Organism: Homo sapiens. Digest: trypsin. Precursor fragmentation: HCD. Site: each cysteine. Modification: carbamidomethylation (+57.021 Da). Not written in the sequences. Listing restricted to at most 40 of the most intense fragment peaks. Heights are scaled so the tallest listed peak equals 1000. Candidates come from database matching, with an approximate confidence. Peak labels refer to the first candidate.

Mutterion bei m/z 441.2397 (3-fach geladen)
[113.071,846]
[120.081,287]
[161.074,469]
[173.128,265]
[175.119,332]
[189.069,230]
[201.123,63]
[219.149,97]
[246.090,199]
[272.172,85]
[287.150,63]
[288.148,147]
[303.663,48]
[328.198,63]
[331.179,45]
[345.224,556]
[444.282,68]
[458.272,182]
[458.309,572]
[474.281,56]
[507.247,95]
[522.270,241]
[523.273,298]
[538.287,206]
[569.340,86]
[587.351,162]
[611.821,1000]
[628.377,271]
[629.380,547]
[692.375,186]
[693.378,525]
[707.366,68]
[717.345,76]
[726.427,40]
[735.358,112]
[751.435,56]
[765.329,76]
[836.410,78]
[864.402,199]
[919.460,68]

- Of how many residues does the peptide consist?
  11 amino acid residues.

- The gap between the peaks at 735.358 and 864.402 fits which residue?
  The peaks are 129.044 apart, matching glutamate (E) with residue mass 129.043.

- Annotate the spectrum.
  - 175.119: y1 +R
- 345.224: y3 +GI
- 458.309: y4 +L
- 587.351: y5 +E
- 919.460: y8 +ACT
- 538.287: y9²⁺ +R
- 611.821: y10²⁺ +F
- 474.281: b4
- 735.358: b6 +CT
- 864.402: b7 +E
- 328.198: y3-NH3
- 569.340: y5-H2O
- 717.345: b6-H2O
- 219.149: a2
- 707.366: a6
- 836.410: a7
- 120.081: imm. F

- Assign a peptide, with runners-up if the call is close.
  VFRACTELGIR
Confidence in the match: confident

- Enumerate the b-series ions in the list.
  b4, b6 and b7.

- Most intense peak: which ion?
  m/z 611.821 is identified as y10²⁺, representing the last 10 residues (FRACTELGIR), charge 2+.